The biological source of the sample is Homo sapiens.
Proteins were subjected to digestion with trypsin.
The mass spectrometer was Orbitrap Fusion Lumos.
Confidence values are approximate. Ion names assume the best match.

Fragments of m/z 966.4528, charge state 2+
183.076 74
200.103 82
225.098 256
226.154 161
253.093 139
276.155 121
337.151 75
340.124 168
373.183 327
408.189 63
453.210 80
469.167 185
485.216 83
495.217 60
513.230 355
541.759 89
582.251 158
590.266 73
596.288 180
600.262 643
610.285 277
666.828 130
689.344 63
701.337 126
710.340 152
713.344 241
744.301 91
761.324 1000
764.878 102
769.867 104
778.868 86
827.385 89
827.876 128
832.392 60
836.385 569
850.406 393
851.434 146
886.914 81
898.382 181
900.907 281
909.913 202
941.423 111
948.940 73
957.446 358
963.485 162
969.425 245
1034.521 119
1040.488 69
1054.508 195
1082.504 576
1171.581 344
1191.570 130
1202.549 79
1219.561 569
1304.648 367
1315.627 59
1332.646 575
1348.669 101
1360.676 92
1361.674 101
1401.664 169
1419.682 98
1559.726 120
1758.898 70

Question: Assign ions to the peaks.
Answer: {"int. SH": 225.098, "int. DH": 253.093, "int. SHD": 340.124, "b3": 373.183, "int. ISHD": 453.210, "int. SHDE": 469.167, "b8 2+": 485.216, "y4-H2O": 495.217, "y4": 513.230, "b9 2+": 541.759, "y5-H2O": 582.251, "y5": 600.262, "b10 2+": 610.285, "b11 2+": 666.828, "b12-H2O 2+": 701.337, "b12 2+": 710.340, "y6": 713.344, "b6-NH3": 744.301, "b6": 761.324, "b13-H2O 2+": 769.867, "b13 2+": 778.868, "b14-H2O 2+": 827.385, "b14-NH3 2+": 827.876, "y7-H2O": 832.392, "b14 2+": 836.385, "y7": 850.406, "b7": 898.382, "b15 2+": 900.907, "a8": 941.423, "p-H2O 2+": 957.446, "y8": 963.485, "b8": 969.425, "y9": 1034.521, "a9": 1054.508, "b9": 1082.504, "y10": 1171.581, "a10": 1191.570, "b10": 1219.561, "a11": 1304.648, "b11-NH3": 1315.627, "b11": 1332.646, "b12-H2O": 1401.664, "b12": 1419.682, "y13": 1559.726}

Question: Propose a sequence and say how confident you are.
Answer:
1. RTDLC(+57.02)DHALHISHDEL (confidence 0.99)